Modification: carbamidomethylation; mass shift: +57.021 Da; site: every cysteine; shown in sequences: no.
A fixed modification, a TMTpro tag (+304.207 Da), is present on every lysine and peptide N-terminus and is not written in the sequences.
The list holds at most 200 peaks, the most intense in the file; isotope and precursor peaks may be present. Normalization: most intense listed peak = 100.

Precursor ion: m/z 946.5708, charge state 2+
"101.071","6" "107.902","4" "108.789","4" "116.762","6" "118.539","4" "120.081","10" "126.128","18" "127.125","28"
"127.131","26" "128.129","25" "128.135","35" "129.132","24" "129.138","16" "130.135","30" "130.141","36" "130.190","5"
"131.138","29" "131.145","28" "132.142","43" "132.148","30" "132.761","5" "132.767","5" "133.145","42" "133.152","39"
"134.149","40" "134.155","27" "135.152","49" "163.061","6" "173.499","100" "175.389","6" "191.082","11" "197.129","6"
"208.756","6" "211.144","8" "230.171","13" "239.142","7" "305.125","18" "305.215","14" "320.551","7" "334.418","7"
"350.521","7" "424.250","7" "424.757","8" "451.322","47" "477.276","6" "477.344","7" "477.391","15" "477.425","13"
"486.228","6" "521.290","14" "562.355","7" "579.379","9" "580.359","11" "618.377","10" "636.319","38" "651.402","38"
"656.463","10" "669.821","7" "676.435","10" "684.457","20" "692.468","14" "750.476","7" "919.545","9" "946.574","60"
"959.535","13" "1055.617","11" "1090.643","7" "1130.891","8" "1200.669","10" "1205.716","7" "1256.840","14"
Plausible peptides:
1. TDDPLLQLLQK - confident
Modifications: only the fixed ones; Monoisotopic mass: 1891.1276 Da; Explained intensity: 64%; Bond coverage: 6 of 10; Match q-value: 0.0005; Taxon: Mus musculus
Fragment matches: 101.071 is Imm-Q, 126.128 is tag reporter, 127.125 is tag reporter, 127.131 is tag reporter, 128.129 is tag reporter, 128.135 is tag reporter, 129.132 is tag reporter, 129.138 is tag reporter, 130.135 is tag reporter, 130.141 is tag reporter, 131.138 is tag reporter, 131.145 is tag reporter, 132.142 is tag reporter, 132.148 is tag reporter, 133.145 is tag reporter, 133.152 is tag reporter, 134.149 is tag reporter, 134.155 is tag reporter, 135.152 is tag reporter, 305.215 is whole tag, 451.322 is y1, 521.290 is b2, 562.355 is y2-17, 579.379 is y2, 636.319 is b3, 692.468 is y3, 946.574 is prec(2+), 959.535 is b6, 1200.669 is b8, 1256.840 is y8

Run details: The analysed material came from Mus musculus. Digested with trypsin. Recorded with HCD fragmentation (instrument: Orbitrap Fusion).